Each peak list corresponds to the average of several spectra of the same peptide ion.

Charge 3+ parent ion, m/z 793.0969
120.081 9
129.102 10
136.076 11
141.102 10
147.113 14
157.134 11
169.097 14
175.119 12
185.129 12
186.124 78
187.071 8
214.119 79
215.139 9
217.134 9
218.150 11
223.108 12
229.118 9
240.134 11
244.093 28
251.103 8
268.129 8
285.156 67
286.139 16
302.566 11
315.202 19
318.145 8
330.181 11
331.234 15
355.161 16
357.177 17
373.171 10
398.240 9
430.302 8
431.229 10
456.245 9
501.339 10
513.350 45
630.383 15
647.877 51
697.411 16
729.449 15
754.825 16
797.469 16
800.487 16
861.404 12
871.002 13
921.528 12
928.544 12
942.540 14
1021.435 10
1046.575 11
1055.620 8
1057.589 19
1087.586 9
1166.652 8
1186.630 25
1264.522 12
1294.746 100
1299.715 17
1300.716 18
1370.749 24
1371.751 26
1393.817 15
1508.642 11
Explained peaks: y1 at 147.113; y4 at 513.350; y8 at 942.540; y9 at 1055.620; y12 at 1294.746; y12^2 at 647.877; y13 at 1393.817; y13^2 at 697.411; y15^2 at 797.469; y16^2 at 871.002; y17^2 at 921.528; y19^2 at 1046.575; b3 at 286.139; b4 at 373.171; y1-18 at 129.102; b3-18 at 268.129; b4-18 at 355.161; int. PAA at 240.134; imm(F) at 120.081; imm(Y) at 136.076
Candidate: DGISYTFSIVPAALGKEDPIRK, probability 99%
Theoretical neutral mass: 2376.2689 Da
Explained intensity: 35%
Cleavages seen: 11 of 21

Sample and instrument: Sample from Escherichia coli. MS2 fragmentation method: HCD.